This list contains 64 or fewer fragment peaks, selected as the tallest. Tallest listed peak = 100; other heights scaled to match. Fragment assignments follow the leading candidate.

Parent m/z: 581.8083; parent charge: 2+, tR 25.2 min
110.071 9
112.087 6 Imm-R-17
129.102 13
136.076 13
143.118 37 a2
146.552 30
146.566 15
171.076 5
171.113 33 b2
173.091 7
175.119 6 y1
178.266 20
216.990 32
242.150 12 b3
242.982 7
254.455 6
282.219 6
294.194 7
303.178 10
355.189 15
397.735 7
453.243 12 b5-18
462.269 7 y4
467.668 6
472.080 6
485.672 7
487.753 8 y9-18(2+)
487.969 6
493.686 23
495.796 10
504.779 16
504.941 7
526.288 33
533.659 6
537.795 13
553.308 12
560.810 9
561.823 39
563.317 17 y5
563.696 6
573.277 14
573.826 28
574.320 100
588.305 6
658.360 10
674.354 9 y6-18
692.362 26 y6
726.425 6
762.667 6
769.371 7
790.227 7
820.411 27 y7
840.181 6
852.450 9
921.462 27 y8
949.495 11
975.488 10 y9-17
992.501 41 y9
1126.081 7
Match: AVATQETSTVR, probability 0.99
Chemical formula: C47H83N15O19
Matched intensity: 31%
Backbone bonds with an ion: 7 of 10
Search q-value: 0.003
Protein: Low-density lipoprotein receptor (LDLR, P01130)
Protein positions: 718-728
Precursor neutral mass: 1161.602 Da

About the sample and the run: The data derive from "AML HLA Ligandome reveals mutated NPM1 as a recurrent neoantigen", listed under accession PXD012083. The sample was taken from Homo sapiens. Conditions of this sample: clinical group: acute myeloid leukemia; extract: HLA-bound peptides (immunoprecipitation). The spectra come from peptides that were not subjected to protease digestion. Note that fragmentation was by HCD.